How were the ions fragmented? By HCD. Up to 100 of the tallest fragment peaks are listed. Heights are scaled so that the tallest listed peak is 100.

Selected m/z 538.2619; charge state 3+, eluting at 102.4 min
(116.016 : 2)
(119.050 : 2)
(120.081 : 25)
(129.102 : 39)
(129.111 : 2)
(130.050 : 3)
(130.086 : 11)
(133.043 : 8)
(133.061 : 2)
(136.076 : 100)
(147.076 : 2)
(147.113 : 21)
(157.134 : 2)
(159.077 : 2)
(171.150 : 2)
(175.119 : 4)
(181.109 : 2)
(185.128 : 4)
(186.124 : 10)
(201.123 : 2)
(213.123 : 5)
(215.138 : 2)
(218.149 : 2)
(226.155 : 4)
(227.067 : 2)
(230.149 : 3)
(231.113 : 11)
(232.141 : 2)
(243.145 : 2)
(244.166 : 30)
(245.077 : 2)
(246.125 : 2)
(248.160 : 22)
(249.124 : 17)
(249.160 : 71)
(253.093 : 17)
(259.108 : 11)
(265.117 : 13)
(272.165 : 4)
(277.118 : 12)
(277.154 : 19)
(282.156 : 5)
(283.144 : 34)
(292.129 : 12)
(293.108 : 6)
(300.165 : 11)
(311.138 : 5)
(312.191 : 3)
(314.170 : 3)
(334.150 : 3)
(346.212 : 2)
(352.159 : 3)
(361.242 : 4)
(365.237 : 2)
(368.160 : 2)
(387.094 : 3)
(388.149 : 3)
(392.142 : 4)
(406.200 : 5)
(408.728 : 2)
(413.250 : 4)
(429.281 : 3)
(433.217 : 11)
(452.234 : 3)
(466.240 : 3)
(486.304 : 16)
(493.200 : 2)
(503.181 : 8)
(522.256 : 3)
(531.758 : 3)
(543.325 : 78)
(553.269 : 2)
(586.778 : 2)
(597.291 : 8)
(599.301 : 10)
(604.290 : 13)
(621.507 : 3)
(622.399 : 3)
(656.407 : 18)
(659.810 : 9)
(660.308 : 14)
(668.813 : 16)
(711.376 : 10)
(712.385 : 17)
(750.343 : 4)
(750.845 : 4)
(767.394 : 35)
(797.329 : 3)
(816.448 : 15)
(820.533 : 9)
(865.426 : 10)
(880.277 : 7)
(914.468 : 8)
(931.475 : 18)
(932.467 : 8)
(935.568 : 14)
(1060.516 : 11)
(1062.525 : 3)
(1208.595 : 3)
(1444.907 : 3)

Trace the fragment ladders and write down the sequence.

Neutral precursor mass: 1611.764 Da, from m/z 538.2619 at charge 3+.

Series: y; read from: C-terminus; start: water plus a proton (19.018):
y1 147.113: +128.095 = K
y2 244.166: +97.053 = P
y4 429.281: +185.115 = a gap that may be G + K (this step gives no order)
y5 486.304: +57.023 = G
y6 543.325: +57.021 = G
y7 656.407: +113.082 = L/I
y8 816.448: +160.041 = C(+57.02)
y9 931.475: +115.027 = D
y10 1060.516: +129.041 = E
Going from the last y ion to the whole peptide (MH+): 552.26 = a stretch of undetermined residues

Stepping through the b ions from the N-terminus, beginning from a proton (1.007):
b2 277.154: +276.147 = a gap that may be L/I + Y (this step gives no order)
b3 406.200: +129.046 = E
b4 553.269: +147.069 = F
b6 797.329: +244.060 = a gap that may be D + E (this step gives no order)

Sequence with mass gaps: [276.147]EFEDC[Carbamidomethyl]LGG[185.115]PK. L is written for L/I.

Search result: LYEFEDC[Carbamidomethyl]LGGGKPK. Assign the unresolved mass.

The gap of 276.147 is LY, calculated 276.147.
The gap of 185.115 is GK, calculated 185.116.
Its calculated mass is 1611.760 Da, and the precursor gives 1611.764.

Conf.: high, 99%
Interpreted peaks:
* 120.081 = immonium F
* 129.102 = y1-H2O
* 130.086 = y1-NH3
* 133.043 = immonium C(cam)
* 136.076 = immonium Y
* 147.113 = y1
* 186.124 = internal GK
* 226.155 = y2-H2O
* 227.067 = internal ED-H2O
* 243.145 = internal GGK
* 244.166 = y2
* 245.077 = internal ED
* 249.124 = internal EF-CO
* 249.160 = a2
* 259.108 = internal EF-H2O
* 272.165 = y6(2+)
* 277.118 = internal EF
* 277.154 = b2
* 300.165 = internal GGGK
* 392.142 = internal FED
* 406.200 = b3
* 408.728 = y8(2+)
* 429.281 = y4
* 466.240 = y9(2+)
* 486.304 = y5
* 543.325 = y6
* 553.269 = b4
* 604.290 = y11(2+)
* 656.407 = y7
* 659.810 = y12-H2O(2+)
* 660.308 = y12-NH3(2+)
* 668.813 = y12(2+)
* 750.343 = y13(2+)
* 750.845 = y13(2+)+i
* 797.329 = b6
* 816.448 = y8
* 931.475 = y9
* 1060.516 = y10